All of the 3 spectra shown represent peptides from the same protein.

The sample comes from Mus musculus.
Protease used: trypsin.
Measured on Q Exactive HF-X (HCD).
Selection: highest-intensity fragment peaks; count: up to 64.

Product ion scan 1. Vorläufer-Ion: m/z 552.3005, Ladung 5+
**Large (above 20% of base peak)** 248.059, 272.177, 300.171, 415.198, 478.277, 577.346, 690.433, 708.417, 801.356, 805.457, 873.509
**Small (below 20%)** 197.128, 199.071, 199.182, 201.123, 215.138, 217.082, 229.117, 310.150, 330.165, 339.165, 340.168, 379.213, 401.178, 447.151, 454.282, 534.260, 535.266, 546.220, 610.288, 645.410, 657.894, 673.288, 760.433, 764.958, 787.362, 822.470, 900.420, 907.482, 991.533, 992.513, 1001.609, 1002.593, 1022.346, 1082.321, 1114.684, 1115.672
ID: TAHSFEQVLTDITEAIKLDSGVVKR
Probability: 99%
Fragment matches: b3 310.150, internal-LTD 330.165, b7(2+) 401.178, y6 645.410, y12(2+) 657.894, b6 673.288, y13(2+) 708.417, y7 760.433, y14(2+) 764.958, b7 801.356, y15(2+) 822.470, y8 873.509, b8 900.420, y9 1001.609, y10 1114.684
Likely interfering peptide: LWDLVVFGR/2 at m/z 552.81, with b2 300.171, b3 415.198, y4 478.277, y5 577.346, y6 690.433, y7 805.457, y8 991.533

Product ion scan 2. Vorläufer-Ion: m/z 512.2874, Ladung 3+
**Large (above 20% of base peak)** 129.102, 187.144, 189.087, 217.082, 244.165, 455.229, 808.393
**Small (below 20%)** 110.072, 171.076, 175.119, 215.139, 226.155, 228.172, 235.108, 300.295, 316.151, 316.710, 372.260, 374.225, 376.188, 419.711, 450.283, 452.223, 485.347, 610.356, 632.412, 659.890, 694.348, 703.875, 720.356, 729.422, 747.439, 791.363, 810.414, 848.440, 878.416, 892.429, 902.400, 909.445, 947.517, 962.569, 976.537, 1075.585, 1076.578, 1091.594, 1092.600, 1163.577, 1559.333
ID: SEVKESKDFIKPK
Probability: 99%
Fragment matches: y1-H2O 129.102, a2 189.087, b2 217.082, y2-H2O 226.155, y2 244.165, b3 316.151, y5(2+) 316.710, y3 372.260, y6(2+) 374.225, internal-DFI 376.188, b8(2+) 452.223, y4 485.347, y10(2+) 610.356, y5 632.412, y11(2+) 659.890, y6-H2O 729.422, y6 747.439, y8 962.569

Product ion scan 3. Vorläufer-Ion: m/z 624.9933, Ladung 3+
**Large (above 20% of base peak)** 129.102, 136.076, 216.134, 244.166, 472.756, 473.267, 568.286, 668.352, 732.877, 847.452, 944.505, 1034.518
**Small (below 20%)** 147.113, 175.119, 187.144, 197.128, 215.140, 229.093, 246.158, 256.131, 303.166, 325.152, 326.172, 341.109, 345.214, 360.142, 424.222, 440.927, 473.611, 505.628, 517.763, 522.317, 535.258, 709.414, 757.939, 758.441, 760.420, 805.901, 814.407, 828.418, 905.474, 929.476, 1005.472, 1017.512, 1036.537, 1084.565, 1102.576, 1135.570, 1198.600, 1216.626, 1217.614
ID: SKSPASVNGTPSSQLSTPK
Probability: 99%
Fragment matches: y1-H2O 129.102, y1 147.113, b2 216.134, y2 244.166, internal-SPA 256.131, b3 303.166, y3 345.214, y9(2+) 472.756, y7 760.420, b9 828.418, y8 847.452, b10 929.476, y9 944.505, y11-H2O 1084.565, y11 1102.576, y12-H2O 1198.600, y12 1216.626

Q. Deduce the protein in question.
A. Serine/threonine-protein kinase DCLK2 (Dclk2, Q6PGN3).

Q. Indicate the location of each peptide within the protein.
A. SEVKESKDFIKPK (184-196), TAHSFEQVLTDITEAIKLDSGVVKR (219-243), SKSPASVNGTPSSQLSTPK (314-332).

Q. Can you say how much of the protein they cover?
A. 57 of the 756 residues, or 8%.